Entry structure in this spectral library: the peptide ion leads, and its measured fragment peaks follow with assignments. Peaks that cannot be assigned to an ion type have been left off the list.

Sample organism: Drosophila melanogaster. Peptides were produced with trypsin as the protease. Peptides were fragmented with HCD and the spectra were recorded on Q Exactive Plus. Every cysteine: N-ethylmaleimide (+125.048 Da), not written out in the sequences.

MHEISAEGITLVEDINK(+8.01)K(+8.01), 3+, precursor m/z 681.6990
mz = 143.118, int = 174, ion = GI-CO internal
mz = 171.113, int = 152, ion = GI internal
mz = 187.144, int = 380, ion = IT-CO internal
mz = 201.124, int = 289, ion = IS internal
mz = 215.139, int = 365, ion = IT internal
mz = 229.119, int = 149, ion = VE internal
mz = 269.107, int = 992, ion = b2
mz = 398.150, int = 512, ion = b3
mz = 405.280, int = 190, ion = y3
mz = 431.255, int = 205, ion = y7^2+
mz = 487.797, int = 207, ion = y8^2+
mz = 511.233, int = 190, ion = b4
mz = 518.363, int = 258, ion = y4
mz = 526.247, int = 390, ion = b10-H2O^2+
mz = 535.254, int = 285, ion = b10^2+
mz = 538.321, int = 396, ion = y9^2+
mz = 633.390, int = 275, ion = y5
mz = 638.018, int = 350, ion = y17^3+
mz = 762.433, int = 993, ion = y6
mz = 766.929, int = 197, ion = y14^2+
mz = 798.344, int = 182, ion = b7
mz = 823.473, int = 308, ion = y15^2+
mz = 855.367, int = 863, ion = b8
mz = 861.502, int = 1000, ion = y7
mz = 887.992, int = 582, ion = y16^2+
mz = 968.450, int = 253, ion = b9
mz = 974.586, int = 493, ion = y8
mz = 1051.482, int = 322, ion = b10-H2O
mz = 1069.497, int = 205, ion = b10
mz = 1075.634, int = 762, ion = y9
Match confidence: confident, 99%

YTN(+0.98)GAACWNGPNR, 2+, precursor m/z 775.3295
mz = 129.066, int = 72, ion = GA internal
mz = 136.076, int = 1000, ion = immonium Y
mz = 145.061, int = 76, ion = N(+0.98)G-CO internal
mz = 159.092, int = 98, ion = immonium W
mz = 173.056, int = 97, ion = N(+0.98)G internal
mz = 175.119, int = 202, ion = y1
mz = 237.124, int = 828, ion = a2
mz = 244.093, int = 271, ion = N(+0.98)GA internal
mz = 247.108, int = 82, ion = b2-H2O
mz = 265.119, int = 435, ion = b2
mz = 315.130, int = 121, ion = N(+0.98)GAA internal
mz = 386.215, int = 139, ion = y3
mz = 443.237, int = 489, ion = y4
mz = 490.195, int = 90, ion = b5-H2O
mz = 557.281, int = 349, ion = y5
mz = 561.230, int = 76, ion = b6-H2O
mz = 643.273, int = 84, ion = y11^2+
mz = 693.798, int = 420, ion = y12^2+
mz = 743.360, int = 503, ion = y6
mz = 766.325, int = 127, ion = p-H2O^2+
mz = 971.416, int = 672, ion = y7
mz = 1042.453, int = 656, ion = y8
mz = 1113.489, int = 251, ion = y9
mz = 1170.511, int = 232, ion = y10
mz = 1285.539, int = 968, ion = y11
mz = 1386.599, int = 85, ion = y12
Match confidence: confident, 99%

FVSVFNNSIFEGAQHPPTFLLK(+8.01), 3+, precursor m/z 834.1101
mz = 173.129, int = 46, ion = SI-CO internal
mz = 187.108, int = 119, ion = VS internal
mz = 201.124, int = 37, ion = SI internal
mz = 219.149, int = 1000, ion = a2
mz = 229.093, int = 35, ion = NN internal
mz = 247.144, int = 479, ion = b2
mz = 262.119, int = 75, ion = FN internal
mz = 268.211, int = 66, ion = y2
mz = 316.166, int = 378, ion = b3-H2O
mz = 334.176, int = 322, ion = b3
mz = 381.296, int = 52, ion = y3
mz = 415.234, int = 158, ion = b4-H2O
mz = 463.197, int = 36, ion = FNNS internal
mz = 528.364, int = 33, ion = y4
mz = 608.851, int = 77, ion = y11^2+
mz = 673.372, int = 34, ion = y12^2+
mz = 726.464, int = 47, ion = y6
mz = 746.906, int = 211, ion = y13^2+
mz = 803.450, int = 111, ion = y14^2+
mz = 823.518, int = 707, ion = y7
mz = 846.965, int = 174, ion = y15^2+
mz = 895.477, int = 39, ion = y16-NH3^2+
mz = 903.986, int = 220, ion = y16^2+
mz = 952.495, int = 63, ion = y17-NH3^2+
mz = 960.581, int = 133, ion = y8
mz = 961.007, int = 354, ion = y17^2+
mz = 1025.532, int = 37, ion = y18-H2O^2+
mz = 1026.031, int = 113, ion = y18-NH3^2+
mz = 1034.542, int = 643, ion = y18^2+
mz = 1084.076, int = 126, ion = y19^2+
mz = 1088.639, int = 32, ion = y9
mz = 1118.583, int = 47, ion = y20-H2O^2+
mz = 1119.082, int = 117, ion = y20-NH3^2+
mz = 1127.592, int = 610, ion = y20^2+
mz = 1159.683, int = 33, ion = y10
mz = 1216.695, int = 207, ion = y11
mz = 1345.745, int = 94, ion = y12
mz = 1492.805, int = 251, ion = y13
mz = 1605.893, int = 63, ion = y14
mz = 1692.921, int = 33, ion = y15
Match confidence: confident, 99%

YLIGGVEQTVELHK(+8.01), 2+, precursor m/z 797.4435
mz = 110.072, int = 135, ion = immonium H
mz = 136.076, int = 389, ion = immonium Y
mz = 137.117, int = 53, ion = y1-H2O
mz = 155.127, int = 100, ion = y1
mz = 171.113, int = 56, ion = IG internal
mz = 228.134, int = 52, ion = IGG internal
mz = 249.160, int = 729, ion = a2
mz = 274.175, int = 40, ion = y2-H2O
mz = 277.155, int = 1000, ion = b2
mz = 292.186, int = 145, ion = y2
mz = 327.203, int = 51, ion = IGGV internal
mz = 390.239, int = 83, ion = b3
mz = 405.270, int = 92, ion = y3
mz = 447.261, int = 39, ion = b4
mz = 534.314, int = 127, ion = y4
mz = 574.318, int = 49, ion = y10^2+
mz = 602.825, int = 234, ion = y11^2+
mz = 633.382, int = 60, ion = y5
mz = 650.362, int = 44, ion = y12-H2O^2+
mz = 659.367, int = 695, ion = y12^2+
mz = 715.909, int = 82, ion = y13^2+
mz = 734.430, int = 112, ion = y6
mz = 788.440, int = 38, ion = p-H2O^2+
mz = 788.941, int = 52, ion = p-H2O^2+ 13C
mz = 845.466, int = 34, ion = y7-NH3
mz = 860.457, int = 34, ion = b8
mz = 862.488, int = 136, ion = y7
mz = 961.507, int = 36, ion = b9
mz = 973.518, int = 50, ion = y8-H2O
mz = 991.531, int = 358, ion = y8
mz = 1090.603, int = 76, ion = y9
mz = 1147.621, int = 214, ion = y10
mz = 1186.636, int = 43, ion = y11-H2O
mz = 1204.643, int = 743, ion = y11
mz = 1317.728, int = 343, ion = y12
Match confidence: confident, 99%

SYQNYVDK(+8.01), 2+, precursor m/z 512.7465
mz = 72.082, int = 71, ion = immonium V
mz = 84.045, int = 64, ion = immonium Q-NH3
mz = 87.056, int = 30, ion = immonium N
mz = 101.072, int = 153, ion = immonium Q
mz = 136.076, int = 149, ion = immonium Y
mz = 137.117, int = 72, ion = y1-H2O
mz = 155.127, int = 82, ion = y1
mz = 223.108, int = 1000, ion = a2
mz = 243.109, int = 28, ion = QN internal
mz = 251.103, int = 118, ion = b2
mz = 270.154, int = 127, ion = y2
mz = 278.114, int = 19, ion = NY internal
mz = 292.129, int = 23, ion = YQ internal
mz = 361.150, int = 16, ion = b3-H2O
mz = 369.223, int = 58, ion = y3
mz = 378.692, int = 51, ion = y6-H2O^2+
mz = 379.162, int = 12, ion = b3
mz = 387.697, int = 18, ion = y6^2+
mz = 406.172, int = 30, ion = YQN internal
mz = 460.219, int = 11, ion = y7-H2O^2+
mz = 460.716, int = 20, ion = y7-NH3^2+
mz = 469.229, int = 35, ion = y7^2+
mz = 532.286, int = 48, ion = y4
mz = 646.329, int = 132, ion = y5
mz = 756.377, int = 49, ion = y6-H2O
mz = 757.362, int = 155, ion = y6-NH3
mz = 774.388, int = 222, ion = y6
Match confidence: confident, 99%